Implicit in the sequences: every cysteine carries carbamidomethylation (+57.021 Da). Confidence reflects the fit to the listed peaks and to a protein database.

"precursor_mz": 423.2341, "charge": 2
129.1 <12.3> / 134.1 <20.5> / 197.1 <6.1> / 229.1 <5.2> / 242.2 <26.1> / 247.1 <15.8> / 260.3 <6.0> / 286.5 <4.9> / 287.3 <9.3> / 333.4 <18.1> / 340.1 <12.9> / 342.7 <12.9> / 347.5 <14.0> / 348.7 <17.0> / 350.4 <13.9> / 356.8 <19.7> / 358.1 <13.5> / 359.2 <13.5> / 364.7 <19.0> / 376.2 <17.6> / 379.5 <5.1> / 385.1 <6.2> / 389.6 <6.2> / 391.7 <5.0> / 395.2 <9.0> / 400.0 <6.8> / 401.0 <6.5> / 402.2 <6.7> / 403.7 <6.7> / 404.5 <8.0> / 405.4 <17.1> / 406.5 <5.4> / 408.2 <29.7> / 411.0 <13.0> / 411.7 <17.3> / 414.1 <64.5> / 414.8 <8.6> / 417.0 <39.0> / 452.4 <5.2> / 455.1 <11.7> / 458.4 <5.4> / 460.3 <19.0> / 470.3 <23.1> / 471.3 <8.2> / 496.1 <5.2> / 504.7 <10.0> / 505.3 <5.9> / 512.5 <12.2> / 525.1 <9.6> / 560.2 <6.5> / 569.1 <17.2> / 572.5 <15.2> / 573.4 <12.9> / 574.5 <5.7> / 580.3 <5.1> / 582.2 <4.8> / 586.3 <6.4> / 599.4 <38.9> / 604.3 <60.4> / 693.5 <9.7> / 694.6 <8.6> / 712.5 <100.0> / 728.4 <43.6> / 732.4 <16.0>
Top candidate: KLIDEEV (good, 90%)
Molecular formula: C37H64N8O14 | Calculated mass: 844.4542 Da | Intensity explained: 33% | Cleavages seen: 4 of 6 | Species: Staphylococcus aureus | Precursor neutral mass: 844.454 Da | Order not fixed by the main ion series: K1-L2, I3-D4
Peak identities: 247.1 y2, 376.2 y3, 604.3 y5, 242.2 b2, 470.3 b4, 599.4 b5, 728.4 b6, 229.1 y2-H2O, 358.1 y3-H2O, 586.3 y5-H2O, 452.4 b4-H2O, 414.1 precursor-H2O++, 471.3 b4 isotope

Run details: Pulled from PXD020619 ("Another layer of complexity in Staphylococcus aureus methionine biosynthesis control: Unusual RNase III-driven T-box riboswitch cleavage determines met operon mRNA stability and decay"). Sample source (organism): Staphylococcus aureus subsp. aureus str. Newman. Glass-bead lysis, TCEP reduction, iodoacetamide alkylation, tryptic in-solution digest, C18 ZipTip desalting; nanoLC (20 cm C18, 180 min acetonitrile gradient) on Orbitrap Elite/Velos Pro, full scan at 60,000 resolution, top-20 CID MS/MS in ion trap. Sample details: strain: Newman; material: cells; medium: chemically defined medium without methionine; treatment: methionine addition after methionine deprivation; dose: 10 mM methionine; time: 60 min after methionine addition; method: Orbitrap Elite, label-free. Proteins were cut into peptides with trypsin. The spectra were recorded with CID fragmentation. Fragment m/z values are accurate only to about 0.5.